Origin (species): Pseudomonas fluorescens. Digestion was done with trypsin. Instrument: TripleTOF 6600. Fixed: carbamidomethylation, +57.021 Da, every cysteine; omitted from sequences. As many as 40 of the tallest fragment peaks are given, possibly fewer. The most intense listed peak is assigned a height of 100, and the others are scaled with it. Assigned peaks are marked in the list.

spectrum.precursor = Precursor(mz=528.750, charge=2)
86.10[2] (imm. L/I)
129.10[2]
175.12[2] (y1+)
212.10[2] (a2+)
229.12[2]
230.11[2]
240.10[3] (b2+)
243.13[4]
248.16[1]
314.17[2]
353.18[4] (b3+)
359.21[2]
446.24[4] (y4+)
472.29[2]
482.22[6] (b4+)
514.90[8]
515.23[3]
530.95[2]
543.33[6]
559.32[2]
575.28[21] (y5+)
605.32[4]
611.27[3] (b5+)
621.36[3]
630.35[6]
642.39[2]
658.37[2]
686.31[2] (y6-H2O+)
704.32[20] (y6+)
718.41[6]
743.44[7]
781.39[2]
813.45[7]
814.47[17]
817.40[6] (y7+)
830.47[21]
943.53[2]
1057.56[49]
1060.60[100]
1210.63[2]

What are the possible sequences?
- (-17.03)-QQLEEEAAR, probability 0.99

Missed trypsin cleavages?
Missed cleavages: none.

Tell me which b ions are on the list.
b2, b3, b4 and b5.

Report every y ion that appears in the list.
y1, y4, y5, y6 and y7.